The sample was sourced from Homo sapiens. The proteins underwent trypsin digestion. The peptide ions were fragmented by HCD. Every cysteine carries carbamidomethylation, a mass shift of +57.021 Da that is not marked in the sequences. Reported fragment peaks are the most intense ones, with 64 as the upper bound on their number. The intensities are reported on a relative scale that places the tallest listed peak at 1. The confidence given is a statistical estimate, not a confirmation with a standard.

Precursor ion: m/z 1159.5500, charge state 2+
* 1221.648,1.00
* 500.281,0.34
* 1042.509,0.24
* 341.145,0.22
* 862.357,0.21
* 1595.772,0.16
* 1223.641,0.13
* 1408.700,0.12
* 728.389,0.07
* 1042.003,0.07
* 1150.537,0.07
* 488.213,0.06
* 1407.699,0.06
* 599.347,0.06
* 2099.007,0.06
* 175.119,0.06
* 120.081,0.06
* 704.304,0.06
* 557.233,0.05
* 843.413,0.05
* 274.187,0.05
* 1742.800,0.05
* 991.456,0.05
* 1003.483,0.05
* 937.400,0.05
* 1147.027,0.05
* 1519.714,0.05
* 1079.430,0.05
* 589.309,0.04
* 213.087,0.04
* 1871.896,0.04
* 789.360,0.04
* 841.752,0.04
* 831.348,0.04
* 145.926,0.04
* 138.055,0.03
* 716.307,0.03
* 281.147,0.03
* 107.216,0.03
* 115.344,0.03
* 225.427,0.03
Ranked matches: {"SFPDQFSTGEPPALDEVPEVR selected as M+1": "probable"}
Modifications: none
Calculated monoisotopic mass: 2316.0910 Da
Explained intensity: 72%
Source protein: Carboxypeptidase D (CPD, O75976)
Residues: 219-239
Stretches of unproven order: S1-F2, P3-F6, S7-T8, G9-E10, P11-L14, P18-E19
Ion assignments:
* 1221.648,1.00 y11
* 500.281,0.34 y4
* 1042.509,0.24 y19 2+ isotope
* 341.145,0.22 PDQ internal
* 862.357,0.21 ?
* 1595.772,0.16 y15
* 1223.641,0.13 ?
* 1408.700,0.12 y13 isotope
* 728.389,0.07 y6
* 1042.003,0.07 y19 2+
* 1150.537,0.07 prec-NH3 2+
* 488.213,0.06 FPDQ internal
* 1407.699,0.06 y13
* 599.347,0.06 y5
* 2099.007,0.06 ?
* 175.119,0.06 y1
* 120.081,0.06 imm. F
* 704.304,0.06 b6-H2O
* 557.233,0.05 b5-H2O
* 843.413,0.05 y7
* 274.187,0.05 y2
* 1742.800,0.05 ?
* 991.456,0.05 ?
* 1003.483,0.05 ?
* 937.400,0.05 ?
* 1147.027,0.05 ?
* 1519.714,0.05 ?
* 1079.430,0.05 b10-NH3
* 589.309,0.04 ?
* 213.087,0.04 PD internal
* 1871.896,0.04 ?
* 789.360,0.04 ?
* 841.752,0.04 ?
* 831.348,0.04 ?
* 145.926,0.04 ?
* 138.055,0.03 ?
* 716.307,0.03 ?
* 281.147,0.03 ?
* 107.216,0.03 ?
* 115.344,0.03 ?
* 225.427,0.03 ?